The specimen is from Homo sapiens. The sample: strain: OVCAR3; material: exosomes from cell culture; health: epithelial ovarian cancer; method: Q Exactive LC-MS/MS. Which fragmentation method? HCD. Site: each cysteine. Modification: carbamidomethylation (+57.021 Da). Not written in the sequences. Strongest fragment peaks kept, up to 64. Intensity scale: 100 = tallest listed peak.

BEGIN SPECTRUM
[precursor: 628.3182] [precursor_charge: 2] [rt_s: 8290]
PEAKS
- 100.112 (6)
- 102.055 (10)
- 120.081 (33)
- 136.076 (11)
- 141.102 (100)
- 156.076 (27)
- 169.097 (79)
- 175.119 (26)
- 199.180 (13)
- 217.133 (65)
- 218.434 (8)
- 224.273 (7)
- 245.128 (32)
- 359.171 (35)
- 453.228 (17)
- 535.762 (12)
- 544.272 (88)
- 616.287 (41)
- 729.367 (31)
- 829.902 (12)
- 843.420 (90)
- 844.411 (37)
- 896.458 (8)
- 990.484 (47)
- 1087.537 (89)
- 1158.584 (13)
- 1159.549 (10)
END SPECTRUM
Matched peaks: [(141.102, "a2"), (843.420, "y6"), (1087.537, "y8"), (544.272, "y8(2+)"), (169.097, "b2"), (217.133, "int PF-CO"), (990.484, "y7"), (616.287, "y4"), (359.171, "int PFN"), (120.081, "imm F"), (245.128, "int PF"), (729.367, "y5"), (175.119, "y1"), (453.228, "y3"), (1158.584, "y9"), (535.762, "y8-NH3(2+)"), (136.076, "imm Y")]
Sequence: PAPFNLYMFR
Posterior probability: 99%
Chemical formula: C61H86N14O13S | Calculated mass: 1254.6219 Da | Error: -0.1 ppm | Intensity explained: 85% | Backbone bonds with an ion: 8 of 9 | Species: Homo sapiens | Order not shown by the fragments: M8-F9